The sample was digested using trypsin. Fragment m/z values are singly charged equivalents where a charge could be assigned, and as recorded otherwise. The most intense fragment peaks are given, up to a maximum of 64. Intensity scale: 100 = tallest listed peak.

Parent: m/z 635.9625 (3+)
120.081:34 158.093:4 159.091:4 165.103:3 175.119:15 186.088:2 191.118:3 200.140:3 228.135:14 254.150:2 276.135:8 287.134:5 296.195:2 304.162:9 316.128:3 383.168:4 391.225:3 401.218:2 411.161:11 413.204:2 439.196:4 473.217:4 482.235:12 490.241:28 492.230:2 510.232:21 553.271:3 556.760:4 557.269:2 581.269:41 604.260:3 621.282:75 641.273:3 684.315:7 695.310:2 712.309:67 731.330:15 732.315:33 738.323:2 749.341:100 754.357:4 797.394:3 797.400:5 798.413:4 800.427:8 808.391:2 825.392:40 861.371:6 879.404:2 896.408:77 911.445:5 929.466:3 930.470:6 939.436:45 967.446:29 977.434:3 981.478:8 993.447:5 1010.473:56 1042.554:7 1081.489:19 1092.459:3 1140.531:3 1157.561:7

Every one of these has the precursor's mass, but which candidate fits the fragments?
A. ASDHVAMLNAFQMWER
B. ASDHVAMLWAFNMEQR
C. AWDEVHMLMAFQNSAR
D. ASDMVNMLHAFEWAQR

A, that is, ASDHVAMLNAFQMWER.

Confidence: near certain, 99%
What each peak is: 749.341 is y5, 896.408 is y6, 621.282 is y4, 712.309 is b7, 1010.473 is b10, 939.436 is b9, 581.269 is b6, 825.392 is b8, 120.081 is imm F, 732.315 is y5-17, 967.446 is y7, 490.241 is y3, 510.232 is b5, 1081.489 is y8, 731.330 is y5-18, 175.119 is y1, 228.135 is internal-LN, 482.235 is a5, 411.161 is b4, 304.162 is y2, 276.135 is internal-FQ, 684.315 is a7, 911.445 is a9, 797.400 is a8, 287.134 is y2-17, 993.447 is b10-17, 383.168 is a4, 473.217 is y3-17, 159.091 is imm W, 439.196 is internal-SDHV, 158.093 is y1-17, 316.128 is internal-WE, 604.260 is y4-17, 200.140 is internal-LN-28, 553.271 is a6, 186.088 is internal-NA, 413.204 is b8^2